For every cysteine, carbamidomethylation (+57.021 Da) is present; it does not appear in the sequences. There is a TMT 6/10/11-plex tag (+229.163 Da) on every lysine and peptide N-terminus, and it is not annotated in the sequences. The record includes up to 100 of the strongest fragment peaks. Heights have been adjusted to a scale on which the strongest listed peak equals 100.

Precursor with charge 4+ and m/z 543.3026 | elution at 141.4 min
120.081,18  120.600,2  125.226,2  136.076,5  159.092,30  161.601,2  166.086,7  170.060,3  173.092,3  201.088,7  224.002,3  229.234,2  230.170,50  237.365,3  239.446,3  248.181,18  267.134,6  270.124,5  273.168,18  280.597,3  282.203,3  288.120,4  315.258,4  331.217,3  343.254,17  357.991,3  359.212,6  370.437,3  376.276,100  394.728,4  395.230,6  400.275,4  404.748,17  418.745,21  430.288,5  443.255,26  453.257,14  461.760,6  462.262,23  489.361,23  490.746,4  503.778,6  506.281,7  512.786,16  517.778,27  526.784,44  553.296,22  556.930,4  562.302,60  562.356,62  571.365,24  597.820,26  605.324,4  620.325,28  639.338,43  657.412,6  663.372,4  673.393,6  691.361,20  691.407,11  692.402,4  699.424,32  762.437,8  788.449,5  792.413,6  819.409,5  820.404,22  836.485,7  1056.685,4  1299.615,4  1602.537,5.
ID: LIDAGHSEAATIAEWK
Match confidence: 99%
Molecular formula: C92[13C]8H158N22[15N]2O29
Intensity explained: 65%
Bonds covered: 11 of 15
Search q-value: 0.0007
Protein: Spectrin beta chain, erythrocytic (SPTB, P11277)
Position in protein: 1757-1772
Measured neutral mass: 2169.181 Da
Peak labels:
159.092 imm W
173.092 int(AT)
201.088 int(EA)
230.170 tag ion
273.168 y2-NH3 2+
288.120 int(SEA)
315.258 a1
343.254 b1
376.276 y1
418.745 b6 2+
453.257 b7-H2O 2+
462.262 b7 2+
517.778 b8-H2O 2+
526.784 b8 2+
553.296 b9-H2O 2+
562.302 b9 2+
562.356 y2
571.365 b3
597.820 b10 2+
639.338 b11-H2O 2+
673.393 y3-H2O
699.424 b5
762.437 y4
836.485 b6

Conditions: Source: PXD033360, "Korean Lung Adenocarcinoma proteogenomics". Taxonomy: Homo sapiens. Sample details: material: lung tissue; clinical group: never-smoker lung adenocarcinoma without EGFR or ALK alteration; extract: tryptic peptides, high-pH reversed-phase fraction, global proteome; fraction: 12. enzyme=trypsin. How were the spectra acquired? On Q Exactive, using HCD.